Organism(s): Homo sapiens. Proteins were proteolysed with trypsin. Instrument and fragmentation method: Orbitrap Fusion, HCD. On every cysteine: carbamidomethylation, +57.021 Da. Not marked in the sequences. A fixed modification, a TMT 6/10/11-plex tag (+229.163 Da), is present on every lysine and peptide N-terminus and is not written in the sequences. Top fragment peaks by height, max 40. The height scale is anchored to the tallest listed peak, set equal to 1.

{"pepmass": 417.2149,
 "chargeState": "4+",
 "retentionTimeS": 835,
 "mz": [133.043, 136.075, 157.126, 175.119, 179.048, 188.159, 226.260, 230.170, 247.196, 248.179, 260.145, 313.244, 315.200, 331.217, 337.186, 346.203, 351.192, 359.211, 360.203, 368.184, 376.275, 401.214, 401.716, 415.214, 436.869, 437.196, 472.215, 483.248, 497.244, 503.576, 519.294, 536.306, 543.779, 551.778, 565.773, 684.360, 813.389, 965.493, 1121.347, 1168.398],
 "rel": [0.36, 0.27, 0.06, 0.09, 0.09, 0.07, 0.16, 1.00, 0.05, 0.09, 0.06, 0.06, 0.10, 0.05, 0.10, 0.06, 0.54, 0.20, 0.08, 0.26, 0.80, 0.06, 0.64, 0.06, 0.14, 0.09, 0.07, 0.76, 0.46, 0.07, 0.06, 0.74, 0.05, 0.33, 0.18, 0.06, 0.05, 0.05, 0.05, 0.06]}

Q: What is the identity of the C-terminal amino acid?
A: K (lysine).

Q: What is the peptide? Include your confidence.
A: EARDEYHCK, 0.99

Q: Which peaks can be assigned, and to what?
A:
* 133.043 = C(cam) immonium
* 136.075 = Y immonium
* 230.170 = whole tag
* 260.145 = y(2)-NH3^2
* 331.217 = a(1)
* 337.186 = y(3)^2
* 351.192 = b(4)^2
* 359.211 = b(1)
* 376.275 = y(1)
* 472.215 = int. ARDE
* 497.244 = b(6)^2
* 536.306 = y(2)
* 565.773 = b(7)^2
* 813.389 = b(5)-NH3

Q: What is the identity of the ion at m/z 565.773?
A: For m/z 565.773, the assignment is b(7)^2: the first 7 residues (EARDEYH), charge 2+.